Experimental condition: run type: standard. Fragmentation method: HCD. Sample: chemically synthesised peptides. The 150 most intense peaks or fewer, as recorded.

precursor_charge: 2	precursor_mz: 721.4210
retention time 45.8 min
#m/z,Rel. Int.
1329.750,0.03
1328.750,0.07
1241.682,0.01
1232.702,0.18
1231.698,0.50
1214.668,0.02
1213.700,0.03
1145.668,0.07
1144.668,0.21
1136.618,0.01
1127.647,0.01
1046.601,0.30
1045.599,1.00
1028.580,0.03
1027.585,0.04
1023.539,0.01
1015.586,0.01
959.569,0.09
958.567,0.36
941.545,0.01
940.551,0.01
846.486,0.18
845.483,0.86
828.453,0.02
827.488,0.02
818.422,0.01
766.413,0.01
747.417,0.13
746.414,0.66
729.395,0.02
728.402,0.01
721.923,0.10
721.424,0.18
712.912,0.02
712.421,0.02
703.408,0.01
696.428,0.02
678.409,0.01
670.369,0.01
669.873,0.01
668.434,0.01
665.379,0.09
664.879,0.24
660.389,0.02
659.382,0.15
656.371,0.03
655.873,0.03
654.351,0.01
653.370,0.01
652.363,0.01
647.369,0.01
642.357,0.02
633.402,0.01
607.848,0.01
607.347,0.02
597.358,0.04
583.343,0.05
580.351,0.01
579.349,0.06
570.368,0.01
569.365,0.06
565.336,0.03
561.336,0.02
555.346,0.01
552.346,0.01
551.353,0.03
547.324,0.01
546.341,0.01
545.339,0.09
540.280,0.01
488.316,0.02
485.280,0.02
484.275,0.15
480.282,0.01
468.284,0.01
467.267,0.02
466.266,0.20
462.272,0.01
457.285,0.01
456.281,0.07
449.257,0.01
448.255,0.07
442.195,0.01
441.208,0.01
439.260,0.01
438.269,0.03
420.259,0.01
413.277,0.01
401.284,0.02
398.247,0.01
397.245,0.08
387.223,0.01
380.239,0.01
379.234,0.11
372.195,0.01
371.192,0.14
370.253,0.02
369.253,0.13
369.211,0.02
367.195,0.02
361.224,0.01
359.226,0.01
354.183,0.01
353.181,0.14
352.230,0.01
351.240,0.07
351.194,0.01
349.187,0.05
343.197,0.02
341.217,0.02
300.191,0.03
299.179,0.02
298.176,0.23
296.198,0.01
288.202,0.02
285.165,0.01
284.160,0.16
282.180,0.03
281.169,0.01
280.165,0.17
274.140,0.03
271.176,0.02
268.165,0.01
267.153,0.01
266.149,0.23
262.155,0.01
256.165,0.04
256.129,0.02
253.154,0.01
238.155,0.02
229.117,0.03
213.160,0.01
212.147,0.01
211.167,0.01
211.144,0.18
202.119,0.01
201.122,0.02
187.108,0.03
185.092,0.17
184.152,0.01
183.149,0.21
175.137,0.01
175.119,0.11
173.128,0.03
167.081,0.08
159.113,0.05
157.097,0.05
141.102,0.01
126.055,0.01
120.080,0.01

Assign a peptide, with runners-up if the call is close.
LPSVSIVSNGSLIR
Match confidence: 99%

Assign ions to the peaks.
175.119 is y1 +R, 288.202 is y2 +I, 401.284 is y3 +L, 488.316 is y4 +S, 545.339 is y5 +G, 659.382 is y6 +N, 746.414 is y7 +S, 845.483 is y8 +V, 958.567 is y9 +I, 1045.599 is y10 +S, 1144.668 is y11 +V, 1231.698 is y12 +S, 1328.750 is y13 +P, 664.879 is y13++, 211.144 is b2 +LP, 298.176 is b3 +S, 397.245 is b4 +V, 484.275 is b5 +S, 597.358 is b6 +I, 696.428 is b7 +V, 271.176 is y2-NH3, 642.357 is y6-NH3, 728.402 is y7-H2O, 729.395 is y7-NH3, 828.453 is y8-NH3, 940.551 is y9-H2O, 941.545 is y9-NH3, 1027.585 is y10-H2O, 1127.647 is y11-NH3, 1214.668 is y12-NH3, 607.347 is y12-H2O++, 655.873 is y13-H2O++, 656.371 is y13-NH3++, 280.165 is b3-H2O, 379.234 is b4-H2O, 466.266 is b5-H2O, 579.349 is b6-H2O, 1023.539 is b11-H2O, 183.149 is a2, 456.281 is a5, 569.365 is a6, 668.434 is a7, 712.421 is prec-H2O++, 712.912 is prec-NH3++, 721.424 is prec++, 157.097 is internal-PS-CO, 159.113 is internal-SV-CO, 167.081 is internal-PS-H2O, 173.128 is internal-SI-CO, 185.092 is internal-PS, 187.108 is internal-SV, 201.122 is internal-SI, 213.160 is internal-IV, 256.129 is internal-SVS-H2O, 266.149 is internal-PSV-H2O, 274.140 is internal-SVS, 282.180 is internal-VSI-H2O, 284.160 is internal-PSV, 300.191 is internal-VSI, 371.192 is internal-PSVS, 387.223 is internal-SVSI, 583.343 is internal-PSVSIV, 184.152 is a2 isotope, 212.147 is b2 isotope, 267.153 is internal-PSV-H2O isotope, 281.169 is b3-H2O isotope, 285.165 is internal-PSV isotope, 299.179 is b3 isotope, 372.195 is internal-PSVS isotope, 380.239 is b4-H2O isotope, 398.247 is b4 isotope, 457.285 is a5 isotope, 467.267 is b5-H2O isotope, 485.280 is b5 isotope, 546.341 is y5 isotope, 570.368 is a6 isotope, 580.351 is b6-H2O isotope, 607.848 is y12-H2O++ isotope, 660.389 is y6 isotope, 665.379 is y13++ isotope, 721.923 is prec++ isotope, 747.417 is y7 isotope, 846.486 is y8 isotope, 959.569 is y9 isotope, 1028.580 is y10-H2O isotope, 1046.601 is y10 isotope, 1145.668 is y11 isotope, 1232.702 is y12 isotope, 1329.750 is y13 isotope

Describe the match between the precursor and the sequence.
Calculation gives m/z 721.4223, hence an error of -1.8 ppm.

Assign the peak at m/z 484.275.
The peak at m/z 484.275 is assigned to b5, which represents the first 5 residues (LPSVS), charge 1+.

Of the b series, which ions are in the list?
b2, b3, b4, b5, b6 and b7.

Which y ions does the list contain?
y1, y2, y3, y4, y5, y6, y7, y8, y9, y10, y11, y12 and y13.